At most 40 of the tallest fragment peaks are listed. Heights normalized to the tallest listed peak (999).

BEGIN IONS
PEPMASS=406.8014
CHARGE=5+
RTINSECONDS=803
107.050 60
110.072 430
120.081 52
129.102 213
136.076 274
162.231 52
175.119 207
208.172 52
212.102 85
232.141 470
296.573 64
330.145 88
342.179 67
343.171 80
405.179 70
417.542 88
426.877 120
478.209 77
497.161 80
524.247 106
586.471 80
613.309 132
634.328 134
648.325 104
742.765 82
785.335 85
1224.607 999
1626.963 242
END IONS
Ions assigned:
* 175.119 = y1 +R
* 232.141 = y2 +G
* 524.247 = y4 +YE
* 1224.607 = b11
* 648.325 = b12^2 +A
* 343.171 = y3-H2O
* 212.102 = PN internal
* 136.076 = immonium Y
Potential peptides:
1) DRPVKDRGDANAPNYEGR (strong, 90%)
PTMs: none | Chemical formula: C83H132N30O30 | Matched intensity: 51% | Cleavages seen: 5 of 17 | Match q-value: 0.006 | Source protein: Hyaluronan / mrna binding family protein (ACA1_114580, L8H3M3) | Residues: 170-187 | Taxon: Acanthamoeba castellanii | Order not shown by the fragments: D1-N11, P13-N14, Y15-E16

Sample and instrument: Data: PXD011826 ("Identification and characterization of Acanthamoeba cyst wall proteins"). Organism: Acanthamoeba castellanii str. Neff. The protease used was trypsin.